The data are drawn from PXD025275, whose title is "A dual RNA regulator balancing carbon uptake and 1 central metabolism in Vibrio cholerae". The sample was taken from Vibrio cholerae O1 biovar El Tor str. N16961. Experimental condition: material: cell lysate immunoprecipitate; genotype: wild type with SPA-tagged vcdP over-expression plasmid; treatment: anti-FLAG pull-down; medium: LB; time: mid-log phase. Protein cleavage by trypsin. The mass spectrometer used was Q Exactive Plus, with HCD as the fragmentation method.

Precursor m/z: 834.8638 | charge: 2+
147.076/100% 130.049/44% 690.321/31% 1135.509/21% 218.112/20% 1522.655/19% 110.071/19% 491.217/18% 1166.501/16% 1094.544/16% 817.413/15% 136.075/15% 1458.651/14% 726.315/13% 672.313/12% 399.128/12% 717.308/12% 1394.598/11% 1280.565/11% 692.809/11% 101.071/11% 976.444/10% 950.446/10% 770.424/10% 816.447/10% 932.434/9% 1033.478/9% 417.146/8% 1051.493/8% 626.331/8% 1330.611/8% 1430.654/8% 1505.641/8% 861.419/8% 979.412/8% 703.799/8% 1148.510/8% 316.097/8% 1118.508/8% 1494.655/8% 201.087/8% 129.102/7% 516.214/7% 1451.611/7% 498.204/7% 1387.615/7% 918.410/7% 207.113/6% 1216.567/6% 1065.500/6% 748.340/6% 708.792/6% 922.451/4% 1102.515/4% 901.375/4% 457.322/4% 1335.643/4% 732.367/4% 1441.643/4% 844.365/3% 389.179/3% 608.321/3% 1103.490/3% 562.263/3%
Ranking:
* EGM[Oxidation]TVRPYTDNNGAQ [0.99]
Modified residues: oxidation on M3 | Chemical formula: C67H105N21O27S | Calculated monoisotopic mass: 1667.7209 Da | Explained intensity: 67% | Bond coverage: 10 of 14 | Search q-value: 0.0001 | Species: Vibrio cholerae | Observed mass: 1667.713 Da | Stretches of unproven order: E1-M3, T4-V5, P7-Y8
Annotated peaks: 147.076 (y1+), 130.049 (y1-NH3+), 690.321 (b6+), 1135.509 (y10+), 218.112 (y2+), 1522.655 (b14+), 1166.501 (b10+), 136.075 (imm(Y)), 1458.651 (b14-CH4SO+), 726.315 (b13++), 672.313 (b6-H2O+), 717.308 (b13-H2O++), 1394.598 (b12+), 1280.565 (b11+), 101.071 (imm(Q)), 950.446 (b8+), 932.434 (b8-H2O+), 1033.478 (b9-H2O+), 417.146 (b4-H2O+), 1051.493 (b9+), 1505.641 (b14-NH3+), 979.412 (y9+), 1148.510 (b10-H2O+), 316.097 (b3-H2O+), 1118.508 (y10-NH3+), 1494.655 (a14+), 201.087 (y2-NH3+), 516.214 (b5-H2O+), 1451.611 (b13+), 1387.615 (b13-CH4SO+), 1216.567 (y11-H2O+), 1102.515 (b10-CH4SO+), 1335.643 (y12+), 389.179 (y4+)